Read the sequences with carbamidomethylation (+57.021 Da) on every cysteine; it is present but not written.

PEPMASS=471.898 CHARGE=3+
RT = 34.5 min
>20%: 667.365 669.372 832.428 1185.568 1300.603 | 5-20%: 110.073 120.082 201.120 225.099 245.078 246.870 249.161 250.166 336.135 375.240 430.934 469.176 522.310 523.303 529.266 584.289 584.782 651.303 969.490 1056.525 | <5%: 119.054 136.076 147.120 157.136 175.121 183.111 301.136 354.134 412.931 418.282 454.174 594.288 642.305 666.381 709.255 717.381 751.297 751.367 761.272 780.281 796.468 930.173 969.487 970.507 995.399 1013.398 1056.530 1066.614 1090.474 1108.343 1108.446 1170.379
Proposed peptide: LDESHYFFSLR
Conf.: 99%
Modifications: none | Chemical formula: C66H92N16O19 | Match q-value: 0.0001 | Measured neutral mass: 1412.672 Da | Order not shown by the fragments: S9-L10
What each peak is: 175.121: y1, 375.240: y3, 522.310: y4, 669.372: y5, 832.428: y6, 969.490: y7, 1056.525: y8, 1185.568: y9, 1300.603: y10, 584.289: y9-H2O²⁺, 584.782: y9-NH3²⁺, 201.120: a2, 225.099: internal-SH, 245.078: internal-DE, 110.073: imm. H, 120.082: imm. F, 136.076: imm. Y

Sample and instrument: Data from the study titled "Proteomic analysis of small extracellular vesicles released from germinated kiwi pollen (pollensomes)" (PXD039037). Taxonomy: Actinidia chinensis. Recorded for this sample: material: extracellular vesicles from pollen; treatment: germinated pollen; medium: germination medium (10% sucrose, boric acid, calcium nitrate). Peptides were generated by digestion with trypsin. The mass spectrometer used for acquisition was TripleTOF 6600.